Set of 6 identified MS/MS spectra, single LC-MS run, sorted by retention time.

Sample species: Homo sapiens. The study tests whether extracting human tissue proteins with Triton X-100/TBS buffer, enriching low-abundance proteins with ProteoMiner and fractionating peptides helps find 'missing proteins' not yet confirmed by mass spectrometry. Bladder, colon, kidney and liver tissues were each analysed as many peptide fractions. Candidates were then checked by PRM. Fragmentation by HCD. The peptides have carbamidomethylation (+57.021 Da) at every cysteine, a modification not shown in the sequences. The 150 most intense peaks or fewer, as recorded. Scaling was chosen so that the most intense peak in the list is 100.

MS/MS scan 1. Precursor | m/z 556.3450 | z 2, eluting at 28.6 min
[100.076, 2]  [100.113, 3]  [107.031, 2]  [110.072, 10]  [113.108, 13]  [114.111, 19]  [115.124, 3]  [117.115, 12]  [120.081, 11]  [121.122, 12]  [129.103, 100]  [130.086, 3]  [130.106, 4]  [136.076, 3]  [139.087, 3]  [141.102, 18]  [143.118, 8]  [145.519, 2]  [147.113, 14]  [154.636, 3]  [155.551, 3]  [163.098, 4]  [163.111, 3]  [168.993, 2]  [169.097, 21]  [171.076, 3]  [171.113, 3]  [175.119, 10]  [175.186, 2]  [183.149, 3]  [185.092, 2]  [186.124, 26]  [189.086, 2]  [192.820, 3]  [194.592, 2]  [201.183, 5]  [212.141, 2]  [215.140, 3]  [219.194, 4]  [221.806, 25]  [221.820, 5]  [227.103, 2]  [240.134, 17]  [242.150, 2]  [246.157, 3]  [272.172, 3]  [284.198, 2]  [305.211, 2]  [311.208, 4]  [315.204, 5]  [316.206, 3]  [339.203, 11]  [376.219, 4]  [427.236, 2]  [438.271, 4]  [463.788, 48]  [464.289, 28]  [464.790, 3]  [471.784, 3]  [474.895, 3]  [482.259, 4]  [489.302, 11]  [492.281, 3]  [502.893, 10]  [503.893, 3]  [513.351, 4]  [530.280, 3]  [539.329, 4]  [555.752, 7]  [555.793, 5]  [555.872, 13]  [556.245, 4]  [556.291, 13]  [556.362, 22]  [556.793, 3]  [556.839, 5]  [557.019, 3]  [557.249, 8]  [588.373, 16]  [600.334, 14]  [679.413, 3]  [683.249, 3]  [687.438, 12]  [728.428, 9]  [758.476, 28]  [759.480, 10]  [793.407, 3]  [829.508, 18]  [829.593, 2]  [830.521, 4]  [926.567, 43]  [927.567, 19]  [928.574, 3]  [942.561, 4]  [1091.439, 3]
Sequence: GKPAAVVLQTK
Chance of being right: 99%
PTMs: none
Taxon: Homo sapiens
Stretches of unproven order: G1-K2, Q9-T10
What each peak is: 147.113 is y1; 376.219 is y3; 489.302 is y4; 588.373 is y5; 687.438 is y6; 758.476 is y7; 829.508 is y8; 926.567 is y9; 463.788 is y9++; 186.124 is b2; 129.103 is y1-H2O; 130.086 is y1-NH3; 169.097 is b2-NH3; 240.134 is PAA internal; 242.150 is AAV internal; 339.203 is PAAV internal; 438.271 is PAAVV internal; 130.106 is y1-H2O iso1; 464.289 is y9++ iso1; 464.790 is y9++ iso2; 759.480 is y7 iso1; 927.567 is y9 iso1; 928.574 is y9 iso2

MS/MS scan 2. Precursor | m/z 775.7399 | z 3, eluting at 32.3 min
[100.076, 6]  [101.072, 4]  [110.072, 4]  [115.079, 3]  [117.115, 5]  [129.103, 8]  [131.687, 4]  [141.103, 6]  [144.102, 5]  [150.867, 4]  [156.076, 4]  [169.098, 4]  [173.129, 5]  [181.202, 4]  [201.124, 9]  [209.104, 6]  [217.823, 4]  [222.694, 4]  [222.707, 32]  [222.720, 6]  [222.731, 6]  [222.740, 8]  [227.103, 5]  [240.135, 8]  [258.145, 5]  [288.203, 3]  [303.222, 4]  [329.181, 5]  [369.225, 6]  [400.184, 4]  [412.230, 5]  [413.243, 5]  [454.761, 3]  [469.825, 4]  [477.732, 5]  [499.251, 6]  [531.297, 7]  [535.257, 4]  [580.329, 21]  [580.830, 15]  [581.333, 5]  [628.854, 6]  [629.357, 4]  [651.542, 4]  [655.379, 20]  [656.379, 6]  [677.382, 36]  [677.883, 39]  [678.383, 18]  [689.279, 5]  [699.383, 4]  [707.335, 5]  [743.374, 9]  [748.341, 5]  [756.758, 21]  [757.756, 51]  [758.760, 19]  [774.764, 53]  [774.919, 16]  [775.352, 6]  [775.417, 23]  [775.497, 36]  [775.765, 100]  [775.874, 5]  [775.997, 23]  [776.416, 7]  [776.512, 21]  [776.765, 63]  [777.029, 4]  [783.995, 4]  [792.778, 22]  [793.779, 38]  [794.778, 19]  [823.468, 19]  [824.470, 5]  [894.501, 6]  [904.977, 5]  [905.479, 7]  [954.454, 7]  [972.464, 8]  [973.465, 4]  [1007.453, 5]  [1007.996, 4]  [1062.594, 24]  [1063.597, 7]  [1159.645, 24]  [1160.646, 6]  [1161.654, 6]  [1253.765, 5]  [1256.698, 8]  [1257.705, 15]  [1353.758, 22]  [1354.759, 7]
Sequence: VTGASTPEGTAPPPPAAPAPPKGEK
Chance of being right: 90%
PTMs: none
Taxon: Homo sapiens
Stretches of unproven order: V1-T2, S5-T6, P7-A11, P15-A16, P18-A19, P20-K25
What each peak is: 655.379 is y6; 823.468 is y8; 894.501 is y9; 1062.594 is y11; 1159.645 is y12; 580.329 is y12++; 1256.698 is y13; 628.854 is y13++; 1353.758 is y14; 677.382 is y14++; 904.977 is y19++; 201.124 is b2; 258.145 is b3; 329.181 is b4; 972.464 is b11; 129.103 is y1-H2O; 240.135 is b3-H2O; 499.251 is b6-H2O; 954.454 is b11-H2O; 173.129 is a2; 580.830 is y12++ iso1; 581.333 is y12++ iso2; 629.357 is y13++ iso1; 656.379 is y6 iso1; 677.883 is y14++ iso1; 678.383 is y14++ iso2; 824.470 is y8 iso1; 905.479 is y19++ iso1; 973.465 is b11 iso1; 1063.597 is y11 iso1; 1160.646 is y12 iso1; 1161.654 is y12 iso2; 1354.759 is y14 iso1

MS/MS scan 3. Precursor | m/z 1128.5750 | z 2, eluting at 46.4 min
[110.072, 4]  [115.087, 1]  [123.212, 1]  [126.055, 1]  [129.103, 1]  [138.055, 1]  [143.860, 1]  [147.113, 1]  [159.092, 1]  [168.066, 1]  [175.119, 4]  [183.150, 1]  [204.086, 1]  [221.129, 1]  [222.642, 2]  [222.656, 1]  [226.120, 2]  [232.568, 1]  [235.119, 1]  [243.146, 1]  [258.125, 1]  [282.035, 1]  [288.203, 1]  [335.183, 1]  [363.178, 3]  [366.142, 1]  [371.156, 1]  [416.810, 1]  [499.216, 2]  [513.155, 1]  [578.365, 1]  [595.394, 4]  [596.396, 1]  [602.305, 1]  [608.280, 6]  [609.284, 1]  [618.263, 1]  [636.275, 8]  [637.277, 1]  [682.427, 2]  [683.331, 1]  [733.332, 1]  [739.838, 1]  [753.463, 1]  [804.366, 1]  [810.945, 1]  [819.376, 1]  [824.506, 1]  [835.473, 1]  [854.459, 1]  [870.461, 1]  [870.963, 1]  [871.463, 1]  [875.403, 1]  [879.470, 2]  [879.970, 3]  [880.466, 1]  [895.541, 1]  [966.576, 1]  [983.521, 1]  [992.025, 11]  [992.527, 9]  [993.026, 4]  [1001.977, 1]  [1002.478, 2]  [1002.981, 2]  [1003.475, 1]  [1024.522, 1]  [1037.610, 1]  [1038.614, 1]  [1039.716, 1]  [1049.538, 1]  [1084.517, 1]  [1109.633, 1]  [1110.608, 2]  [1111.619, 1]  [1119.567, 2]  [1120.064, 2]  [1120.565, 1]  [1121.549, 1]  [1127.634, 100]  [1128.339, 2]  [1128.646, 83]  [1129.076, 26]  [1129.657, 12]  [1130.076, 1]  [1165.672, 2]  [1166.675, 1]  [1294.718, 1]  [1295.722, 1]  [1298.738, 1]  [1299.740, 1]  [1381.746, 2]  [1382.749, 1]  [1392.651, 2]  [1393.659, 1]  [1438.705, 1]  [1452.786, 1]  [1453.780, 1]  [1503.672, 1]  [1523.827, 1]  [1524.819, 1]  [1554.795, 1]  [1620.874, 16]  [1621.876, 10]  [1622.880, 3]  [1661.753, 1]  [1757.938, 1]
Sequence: ASDPQHPAASEGAAAAAASPPLLR
Chance of being right: 99%
PTMs: none
Taxon: Homo sapiens
Stretches of unproven order: A1-S2, G12-A13, P20-L22
What each peak is: 175.119 is y1; 288.203 is y2; 595.394 is y5; 682.427 is y6; 753.463 is y7; 824.506 is y8; 895.541 is y9; 966.576 is y10; 1037.610 is y11; 1165.672 is y13; 1294.718 is y14; 1381.746 is y15; 1452.786 is y16; 1523.827 is y17; 1620.874 is y18; 810.945 is y18++; 1757.938 is y19; 879.470 is y19++; 992.025 is y21++; 1049.538 is y22++; 371.156 is b4; 499.216 is b5; 636.275 is b6; 733.332 is b7; 804.366 is b8; 875.403 is b9; 1661.753 is b19; 578.365 is y5-NH3; 870.461 is y19-H2O++; 983.521 is y21-NH3++; 618.263 is b6-H2O; 608.280 is a6; 1119.567 is p-H2O++; 226.120 is PQ internal; 235.119 is HP internal; 363.178 is PQH internal; 602.305 is PQHPAA internal; 110.072 is imm H; 596.396 is y5 iso1; 609.284 is a6 iso1; 637.277 is b6 iso1; 870.963 is y19-H2O++ iso1; 871.463 is y19-H2O++ iso2; 879.970 is y19++ iso1; 880.466 is y19++ iso2; 992.527 is y21++ iso1; 993.026 is y21++ iso2; 1038.614 is y11 iso1; 1120.064 is p-H2O++ iso1; 1120.565 is p-H2O++ iso2; 1166.675 is y13 iso1; 1295.722 is y14 iso1; 1382.749 is y15 iso1; 1453.780 is y16 iso1; 1524.819 is y17 iso1; 1621.876 is y18 iso1; 1622.880 is y18 iso2

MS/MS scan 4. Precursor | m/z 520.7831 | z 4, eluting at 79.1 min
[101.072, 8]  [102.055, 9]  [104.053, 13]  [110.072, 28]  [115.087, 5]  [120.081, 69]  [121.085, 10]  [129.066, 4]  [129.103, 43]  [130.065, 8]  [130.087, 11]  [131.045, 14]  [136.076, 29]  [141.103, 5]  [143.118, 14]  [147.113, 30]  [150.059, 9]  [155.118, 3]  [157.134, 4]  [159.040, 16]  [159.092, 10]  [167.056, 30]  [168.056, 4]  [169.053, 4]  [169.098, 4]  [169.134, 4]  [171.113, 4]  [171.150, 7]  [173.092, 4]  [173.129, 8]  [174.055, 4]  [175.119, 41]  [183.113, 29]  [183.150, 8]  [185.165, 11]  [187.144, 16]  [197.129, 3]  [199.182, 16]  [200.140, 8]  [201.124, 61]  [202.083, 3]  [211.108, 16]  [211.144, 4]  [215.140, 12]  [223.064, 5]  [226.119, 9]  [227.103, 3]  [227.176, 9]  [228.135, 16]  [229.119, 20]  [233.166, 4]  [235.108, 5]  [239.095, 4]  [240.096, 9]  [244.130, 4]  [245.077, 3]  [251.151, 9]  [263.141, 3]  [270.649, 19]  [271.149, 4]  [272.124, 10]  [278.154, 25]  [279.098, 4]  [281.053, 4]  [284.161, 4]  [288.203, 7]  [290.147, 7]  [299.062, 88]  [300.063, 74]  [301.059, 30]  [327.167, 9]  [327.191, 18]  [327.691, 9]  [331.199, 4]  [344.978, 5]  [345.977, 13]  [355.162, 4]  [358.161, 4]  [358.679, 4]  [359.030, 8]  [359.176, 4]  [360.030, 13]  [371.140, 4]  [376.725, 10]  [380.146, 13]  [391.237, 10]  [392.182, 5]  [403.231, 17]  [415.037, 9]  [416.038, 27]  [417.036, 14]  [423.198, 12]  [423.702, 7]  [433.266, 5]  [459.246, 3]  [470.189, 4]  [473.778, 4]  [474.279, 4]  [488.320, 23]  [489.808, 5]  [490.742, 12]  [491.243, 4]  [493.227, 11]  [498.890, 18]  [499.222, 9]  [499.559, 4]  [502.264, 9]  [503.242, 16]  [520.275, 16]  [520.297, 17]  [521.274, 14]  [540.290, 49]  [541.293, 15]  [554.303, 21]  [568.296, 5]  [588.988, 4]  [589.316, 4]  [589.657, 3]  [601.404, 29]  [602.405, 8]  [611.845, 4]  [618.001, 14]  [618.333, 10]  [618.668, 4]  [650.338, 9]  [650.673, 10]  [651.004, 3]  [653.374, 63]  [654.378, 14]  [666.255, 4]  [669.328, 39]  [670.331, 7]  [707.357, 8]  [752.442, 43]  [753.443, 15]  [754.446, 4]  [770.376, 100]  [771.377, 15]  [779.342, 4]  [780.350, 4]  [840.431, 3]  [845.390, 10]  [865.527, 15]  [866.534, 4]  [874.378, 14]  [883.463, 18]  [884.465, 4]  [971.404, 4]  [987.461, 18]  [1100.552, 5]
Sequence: LNSGEDKIEDILVLHLDR isolated at M+1
Chance of being right: 90%
PTMs: none
Stretches of unproven order: L1-N2, G4-I8, E9-D10
What each peak is: 175.119 is y1; 290.147 is y2; 403.231 is y3; 540.290 is y4; 270.649 is y4++; 653.374 is y5; 327.191 is y5++; 752.442 is y6; 376.725 is y6++; 865.527 is y7; 433.266 is y7++; 489.808 is y8++; 611.845 is y10++; 588.988 is y15+++; 618.001 is y16+++; 228.135 is b2; 211.108 is b2-NH3; 355.162 is b4-NH3; 200.140 is a2; 358.161 is IED internal; 102.055 is imm E; 110.072 is imm H; 271.149 is y4++ iso1; 327.691 is y5++ iso1; 541.293 is y4 iso1; 618.333 is y16+++ iso1; 618.668 is y16+++ iso2; 654.378 is y5 iso1; 753.443 is y6 iso1; 754.446 is y6 iso2; 866.534 is y7 iso1

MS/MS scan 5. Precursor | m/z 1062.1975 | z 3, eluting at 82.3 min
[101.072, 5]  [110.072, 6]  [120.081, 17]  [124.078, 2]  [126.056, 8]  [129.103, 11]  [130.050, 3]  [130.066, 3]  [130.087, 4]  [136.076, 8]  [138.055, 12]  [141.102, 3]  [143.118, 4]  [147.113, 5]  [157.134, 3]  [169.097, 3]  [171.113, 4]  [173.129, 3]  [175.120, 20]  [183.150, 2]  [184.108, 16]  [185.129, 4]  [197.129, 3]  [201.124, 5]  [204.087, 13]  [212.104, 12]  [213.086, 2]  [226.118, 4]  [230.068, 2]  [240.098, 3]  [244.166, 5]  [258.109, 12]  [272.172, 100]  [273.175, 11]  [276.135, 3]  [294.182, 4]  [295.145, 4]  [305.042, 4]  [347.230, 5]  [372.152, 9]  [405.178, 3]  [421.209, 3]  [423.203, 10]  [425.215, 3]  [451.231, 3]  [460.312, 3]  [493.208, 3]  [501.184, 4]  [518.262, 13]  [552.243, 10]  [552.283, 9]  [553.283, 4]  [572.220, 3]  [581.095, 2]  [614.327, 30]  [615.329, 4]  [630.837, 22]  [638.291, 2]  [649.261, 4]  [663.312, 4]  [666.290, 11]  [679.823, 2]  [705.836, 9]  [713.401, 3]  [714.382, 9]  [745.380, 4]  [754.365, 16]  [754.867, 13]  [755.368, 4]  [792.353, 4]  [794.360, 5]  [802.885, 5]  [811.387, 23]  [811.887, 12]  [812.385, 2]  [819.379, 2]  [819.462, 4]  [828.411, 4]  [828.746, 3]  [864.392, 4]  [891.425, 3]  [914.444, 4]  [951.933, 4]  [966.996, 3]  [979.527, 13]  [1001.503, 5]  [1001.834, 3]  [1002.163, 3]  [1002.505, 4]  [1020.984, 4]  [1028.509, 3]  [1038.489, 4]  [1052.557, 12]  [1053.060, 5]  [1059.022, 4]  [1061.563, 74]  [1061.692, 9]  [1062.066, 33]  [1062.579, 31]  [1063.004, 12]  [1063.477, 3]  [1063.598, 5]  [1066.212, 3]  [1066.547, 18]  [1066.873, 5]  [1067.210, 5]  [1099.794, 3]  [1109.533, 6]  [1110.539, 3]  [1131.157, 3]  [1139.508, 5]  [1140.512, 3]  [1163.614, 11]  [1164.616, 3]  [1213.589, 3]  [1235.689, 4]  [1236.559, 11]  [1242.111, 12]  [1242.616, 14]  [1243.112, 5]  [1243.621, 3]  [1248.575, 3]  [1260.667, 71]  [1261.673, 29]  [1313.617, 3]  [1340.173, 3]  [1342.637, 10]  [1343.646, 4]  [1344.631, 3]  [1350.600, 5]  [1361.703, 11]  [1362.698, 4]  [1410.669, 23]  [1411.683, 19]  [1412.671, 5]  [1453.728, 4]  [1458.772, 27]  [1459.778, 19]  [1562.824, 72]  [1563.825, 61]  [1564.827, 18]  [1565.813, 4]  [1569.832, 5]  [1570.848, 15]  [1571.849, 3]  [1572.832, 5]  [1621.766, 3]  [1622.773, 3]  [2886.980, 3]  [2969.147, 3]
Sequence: SYYGPLRTVWIARNPPGFAFVEFEDPR
Chance of being right: 90%
PTMs: none
Taxon: Homo sapiens
Stretches of unproven order: S1-R13, G17-F18, F23-D25
What each peak is: 175.120 is y1; 272.172 is y2; 663.312 is y5; 792.353 is y6; 891.425 is y7; 1038.489 is y8; 1109.533 is y9; 1313.617 is y11; 1410.669 is y12; 705.836 is y12++; 754.365 is y13++; 1621.766 is y14; 811.387 is y14++; 276.135 is GFA internal; 423.203 is GFAF internal; 120.081 is imm F; 136.076 is imm Y; 273.175 is y2 iso1; 754.867 is y13++ iso1; 755.368 is y13++ iso2; 811.887 is y14++ iso1; 812.385 is y14++ iso2; 1110.539 is y9 iso1; 1411.683 is y12 iso1; 1622.773 is y14 iso1

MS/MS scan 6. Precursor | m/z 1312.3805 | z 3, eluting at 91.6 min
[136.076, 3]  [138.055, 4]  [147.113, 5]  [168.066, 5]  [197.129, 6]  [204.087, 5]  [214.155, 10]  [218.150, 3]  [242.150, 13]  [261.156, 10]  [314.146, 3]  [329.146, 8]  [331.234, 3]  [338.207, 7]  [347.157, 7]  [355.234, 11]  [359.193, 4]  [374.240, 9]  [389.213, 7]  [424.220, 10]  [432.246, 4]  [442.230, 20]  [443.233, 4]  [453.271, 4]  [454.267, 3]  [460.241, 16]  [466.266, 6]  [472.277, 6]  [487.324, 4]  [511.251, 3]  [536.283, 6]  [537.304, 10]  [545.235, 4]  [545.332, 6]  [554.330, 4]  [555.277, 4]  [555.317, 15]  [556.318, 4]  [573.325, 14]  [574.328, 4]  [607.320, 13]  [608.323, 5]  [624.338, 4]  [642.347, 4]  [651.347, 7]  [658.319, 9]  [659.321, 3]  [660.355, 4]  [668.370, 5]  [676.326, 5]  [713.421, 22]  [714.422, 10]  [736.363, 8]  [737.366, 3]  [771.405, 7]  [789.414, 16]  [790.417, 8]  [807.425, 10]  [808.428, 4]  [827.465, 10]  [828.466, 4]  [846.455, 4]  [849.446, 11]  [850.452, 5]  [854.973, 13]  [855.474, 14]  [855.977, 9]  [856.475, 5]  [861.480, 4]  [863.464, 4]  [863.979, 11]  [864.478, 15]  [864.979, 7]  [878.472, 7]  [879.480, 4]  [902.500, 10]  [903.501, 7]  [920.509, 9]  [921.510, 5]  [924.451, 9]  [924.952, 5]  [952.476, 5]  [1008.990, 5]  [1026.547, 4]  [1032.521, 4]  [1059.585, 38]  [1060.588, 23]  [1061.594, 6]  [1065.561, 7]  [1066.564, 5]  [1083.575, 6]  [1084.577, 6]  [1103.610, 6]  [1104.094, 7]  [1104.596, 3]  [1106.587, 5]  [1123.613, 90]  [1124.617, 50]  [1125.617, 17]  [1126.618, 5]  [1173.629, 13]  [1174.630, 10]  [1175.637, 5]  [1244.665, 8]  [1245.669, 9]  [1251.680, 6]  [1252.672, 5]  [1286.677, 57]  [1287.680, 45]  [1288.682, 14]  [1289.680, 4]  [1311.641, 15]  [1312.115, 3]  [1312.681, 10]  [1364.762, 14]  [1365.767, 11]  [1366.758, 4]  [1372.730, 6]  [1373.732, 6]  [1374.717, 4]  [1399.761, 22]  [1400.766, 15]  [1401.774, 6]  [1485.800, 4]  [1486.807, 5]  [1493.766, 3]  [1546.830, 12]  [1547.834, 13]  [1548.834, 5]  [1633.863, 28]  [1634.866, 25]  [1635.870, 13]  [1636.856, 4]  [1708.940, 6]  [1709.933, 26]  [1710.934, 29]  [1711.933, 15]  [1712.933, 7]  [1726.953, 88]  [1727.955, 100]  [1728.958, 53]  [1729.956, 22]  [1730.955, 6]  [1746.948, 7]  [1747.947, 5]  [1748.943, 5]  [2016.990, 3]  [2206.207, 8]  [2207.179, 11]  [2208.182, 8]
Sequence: (ac)-AVVASSHKGKKDTSITGELEKQLLQANPILEAFGNAK
Chance of being right: 90%
PTMs: acetylation on the N-terminus
Taxon: Homo sapiens
Stretches of unproven order: A1-G17, E18-K21, Q22-L23, P28-I29, G34-N35
What each peak is: 147.113 is y1; 218.150 is y2; 389.213 is y4; 536.283 is y5; 607.320 is y6; 736.363 is y7; 849.446 is y8; 1059.585 is y10; 1173.629 is y11; 1244.665 is y12; 1372.730 is y13; 1485.800 is y14; 1726.953 is y16; 863.979 is y16++; 1709.933 is b17; 1708.940 is y16-H2O; 854.973 is y16-H2O++; 846.455 is b17-H2O++; 314.146 is QAN internal; 355.234 is QLL internal; 359.193 is SITG internal; 453.271 is PILE internal; 608.323 is y6 iso1; 737.366 is y7 iso1; 850.452 is y8 iso1; 855.474 is y16-H2O++ iso1; 855.977 is y16-H2O++ iso2; 856.475 is y16-H2O++ iso3; 864.478 is y16++ iso1; 864.979 is y16++ iso2; 1060.588 is y10 iso1; 1061.594 is y10 iso2; 1174.630 is y11 iso1; 1175.637 is y11 iso2; 1245.669 is y12 iso1; 1373.732 is y13 iso1; 1486.807 is y14 iso1; 1710.934 is b17 iso1; 1711.933 is b17 iso2; 1712.933 is b17 iso3; 1727.955 is y16 iso1; 1728.958 is y16 iso2; 1729.956 is y16 iso3